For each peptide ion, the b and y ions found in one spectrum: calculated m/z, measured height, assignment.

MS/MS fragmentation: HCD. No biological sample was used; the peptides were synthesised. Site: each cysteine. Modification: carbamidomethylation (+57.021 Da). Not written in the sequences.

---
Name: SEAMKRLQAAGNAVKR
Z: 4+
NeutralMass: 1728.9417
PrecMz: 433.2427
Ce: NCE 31
masses: [175.119, 201.645, 217.082, 237.163, 288.119, 294.185, 303.214, 322.696, 352.181, 358.214, 393.733, 395.239, 402.282, 437.937, 457.762, 472.753, 473.319, 481.617, 505.296, 508.271, 543.790, 548.310, 572.301, 587.362, 592.355, 629.322, 644.384, 656.402, 664.841, 715.421, 721.922, 786.458]
heights: [31.9, 6.4, 77.6, 12.8, 22.3, 7.4, 51.1, 10.6, 2.1, 9.6, 8.5, 9.6, 33.0, 33.0, 1.1, 1.1, 16.0, 39.4, 100.0, 2.1, 2.1, 6.4, 4.3, 6.4, 6.4, 9.6, 19.2, 20.2, 3.2, 7.4, 6.4, 5.3]
annotation: ["y1", "y3 2+", "b2", "y4 2+", "b3", "y5 2+", "y2", "y6 2+", "b6 2+", "y7 2+", "y8 2+", "y11 3+", "y3", "y12 3+", "y9 2+", "b8 2+", "y4", "y13 3+", "y14 3+", "b9 2+", "b10 2+", "y15 3+", "b11 2+", "y5", "y11 2+", "b12 2+", "y6", "y12 2+", "b13 2+", "y7", "y13 2+", "y8"]

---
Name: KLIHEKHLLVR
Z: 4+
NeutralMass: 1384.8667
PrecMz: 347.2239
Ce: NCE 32
masses: [175.119, 242.186, 250.681, 274.187, 319.211, 344.542, 355.270, 382.237, 383.258, 387.271, 419.931, 447.780, 492.329, 500.355, 516.309, 572.851, 621.372, 637.414, 749.467, 765.509, 894.552]
heights: [44.0, 2.0, 3.0, 60.0, 23.0, 26.0, 2.0, 7.0, 2.0, 100.0, 4.0, 4.0, 2.0, 52.0, 51.0, 7.0, 4.0, 28.0, 1.0, 23.0, 19.0]
annotation: ["y1", "b2", "y4 2+", "y2", "y5 2+", "y8 3+", "b3", "y9 3+", "y6 2+", "y3", "y10 3+", "y7 2+", "b4", "y4", "y8 2+", "y9 2+", "b5", "y5", "b6", "y6", "y7"]

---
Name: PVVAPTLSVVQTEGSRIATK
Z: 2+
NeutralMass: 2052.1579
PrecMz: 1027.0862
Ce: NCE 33
masses: [147.113, 197.128, 296.197, 367.234, 464.287, 565.334, 678.419, 732.436, 843.973, 861.479, 879.491, 929.026, 962.527, 1090.585, 1189.654, 1288.722, 1375.754, 1589.886, 1686.938]
heights: [6.3, 87.3, 100.0, 58.7, 4.8, 4.8, 6.3, 19.0, 60.3, 4.8, 34.9, 15.9, 23.8, 34.9, 38.1, 17.5, 46.0, 6.3, 60.3]
annotation: ["y1", "b2", "b3", "b4", "b5", "b6", "b7", "y7", "y16 2+", "y8", "y17 2+", "y18 2+", "y9", "y10", "y11", "y12", "y13", "y15", "y16"]

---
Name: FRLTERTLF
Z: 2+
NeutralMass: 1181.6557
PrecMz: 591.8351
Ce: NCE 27
masses: [166.086, 279.170, 304.177, 402.230, 452.754, 509.296, 518.309, 536.319, 647.351, 766.409, 879.493]
heights: [20.0, 9.0, 15.0, 18.0, 9.0, 26.0, 100.0, 16.0, 18.0, 15.0, 46.0]
annotation: ["y1", "y2", "b2", "b6 2+", "b7 2+", "b8 2+", "b4", "y4", "b5", "y6", "y7"]

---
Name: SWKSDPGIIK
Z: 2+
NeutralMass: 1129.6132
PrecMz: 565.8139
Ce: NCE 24
masses: [147.113, 260.197, 274.119, 402.214, 429.258, 436.219, 489.246, 522.298, 527.355, 604.273, 642.382, 729.414, 758.347, 857.509, 871.431, 984.515]
heights: [8.0, 10.0, 27.0, 4.0, 37.0, 2.0, 3.0, 7.0, 100.0, 69.0, 5.0, 36.0, 2.0, 35.0, 11.0, 8.0]
annotation: ["y1", "y2", "b2", "b3", "y8 2+", "b8 2+", "b4", "y9 2+", "y5", "b5", "y6", "y7", "b7", "y8", "b8", "b9"]

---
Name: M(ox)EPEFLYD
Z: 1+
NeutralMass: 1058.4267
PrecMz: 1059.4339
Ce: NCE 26
masses: [277.085, 297.108, 410.192, 503.181, 557.261, 650.249, 763.333, 783.356, 926.396]
heights: [28.0, 10.0, 3.0, 30.0, 9.0, 42.0, 89.0, 100.0, 29.0]
annotation: ["b2", "y2", "y3", "b4", "y4", "b5", "b6", "y6", "b7"]

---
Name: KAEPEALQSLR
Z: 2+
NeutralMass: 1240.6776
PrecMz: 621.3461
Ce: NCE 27
masses: [175.119, 200.139, 288.203, 329.182, 375.235, 457.259, 503.294, 521.780, 555.277, 616.378, 626.314, 687.415, 739.398, 816.457, 867.457, 913.510, 1042.553, 1067.573, 1113.590]
heights: [5.0, 12.0, 1.0, 47.0, 6.0, 13.0, 9.0, 3.0, 3.0, 9.0, 3.0, 10.0, 2.0, 5.0, 1.0, 100.0, 25.0, 2.0, 30.0]
annotation: ["y1", "b2", "y2", "b3", "y3", "y8 2+", "y4", "y9 2+", "b5", "y5", "b6", "y6", "b7", "y7", "b8", "y8", "y9", "b10", "y10"]

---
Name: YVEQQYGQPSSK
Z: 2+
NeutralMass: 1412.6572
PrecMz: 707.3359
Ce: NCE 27
masses: [147.113, 234.145, 263.139, 321.177, 392.182, 418.230, 447.719, 511.749, 520.240, 546.288, 576.270, 603.310, 625.804, 648.299, 766.373, 811.362, 868.384, 894.432, 996.442, 1022.490, 1151.533, 1250.601]
heights: [3.0, 9.0, 46.0, 5.0, 15.0, 100.0, 2.0, 3.0, 8.0, 4.0, 8.0, 41.0, 3.0, 10.0, 40.0, 5.0, 2.0, 20.0, 7.0, 16.0, 36.0, 2.0]
annotation: ["y1", "y2", "b2", "y3", "b3", "y4", "y8 2+", "y9 2+", "b4", "y5", "y10 2+", "y6", "y11 2+", "b5", "y7", "b6", "b7", "y8", "b8", "y9", "y10", "y11"]

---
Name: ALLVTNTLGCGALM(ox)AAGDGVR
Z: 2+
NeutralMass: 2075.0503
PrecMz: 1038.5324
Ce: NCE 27
masses: [175.119, 185.128, 274.187, 298.213, 331.209, 397.281, 498.329, 503.257, 574.294, 612.372, 645.331, 682.326, 713.419, 732.850, 789.872, 792.367, 826.503, 840.396, 883.525, 889.930, 905.451, 946.472, 976.488, 1033.510, 1043.555, 1100.577, 1171.614, 1193.540, 1250.562, 1284.698, 1363.646, 1464.693, 1502.771, 1573.808, 1578.736, 1630.829, 1679.784, 1778.852]
heights: [15.0, 24.0, 2.0, 76.0, 36.0, 22.0, 15.0, 39.0, 23.0, 5.0, 26.0, 2.0, 20.0, 3.0, 2.0, 21.0, 8.0, 8.0, 4.0, 3.0, 20.0, 3.0, 9.0, 36.0, 4.0, 2.0, 5.0, 27.0, 100.0, 3.0, 36.0, 20.0, 2.0, 1.0, 17.0, 2.0, 25.0, 5.0]
annotation: ["y1", "b2", "y2", "b3", "y3", "b4", "b5", "y5", "y6", "b6", "y7", "y14 2+", "b7", "y15 2+", "y16 2+", "y8", "b8", "y17 2+", "b9", "y18 2+", "y9", "y19 2+", "y10", "y11", "b10", "b11", "b12", "y12", "y13", "b13", "y14", "y15", "b15", "b16", "y16", "b17", "y17", "y18"]

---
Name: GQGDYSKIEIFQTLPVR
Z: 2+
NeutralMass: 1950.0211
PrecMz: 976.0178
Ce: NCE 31
masses: [175.119, 186.087, 243.109, 358.136, 371.240, 484.324, 521.199, 585.372, 608.231, 672.406, 713.430, 715.922, 736.326, 797.454, 849.410, 854.967, 860.499, 883.478, 973.583, 978.453, 1091.537, 1102.625, 1215.710, 1343.805, 1430.837]
heights: [13.5, 16.2, 5.4, 16.2, 48.7, 16.2, 10.8, 18.9, 13.5, 8.1, 21.6, 5.4, 13.5, 10.8, 32.4, 5.4, 62.2, 13.5, 48.7, 18.9, 10.8, 100.0, 75.7, 24.3, 24.3]
annotation: ["y1", "b2", "b3", "b4", "y3", "y4", "b5", "y5", "b6", "y11 2+", "y6", "y12 2+", "b7", "y13 2+", "b8", "y14 2+", "y7", "y15 2+", "y8", "b9", "b10", "y9", "y10", "y11", "y12"]

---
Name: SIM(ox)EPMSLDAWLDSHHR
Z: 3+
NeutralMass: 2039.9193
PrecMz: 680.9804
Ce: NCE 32
masses: [175.119, 201.123, 225.122, 268.638, 312.178, 348.159, 382.694, 449.237, 475.733, 477.201, 511.252, 536.269, 568.765, 625.307, 651.296, 668.823, 705.295, 734.344, 764.380, 782.870, 847.391, 920.909, 950.459, 1021.496, 1136.523, 1249.607, 1336.639, 1467.680, 1564.733]
heights: [41.0, 100.0, 5.0, 6.0, 31.0, 14.0, 7.0, 13.0, 6.0, 3.0, 11.0, 61.0, 8.0, 6.0, 59.0, 22.0, 2.0, 8.0, 54.0, 55.0, 10.0, 14.0, 38.0, 38.0, 32.0, 11.0, 20.0, 3.0, 2.0]
annotation: ["y1", "b2", "y3 2+", "y4 2+", "y2", "b3", "y6 2+", "y3", "y7 2+", "b4", "y8 2+", "y4", "y9 2+", "y10 2+", "y5", "y11 2+", "b6", "y12 2+", "y6", "y13 2+", "y14 2+", "y15 2+", "y7", "y8", "y9", "y10", "y11", "y12", "y13"]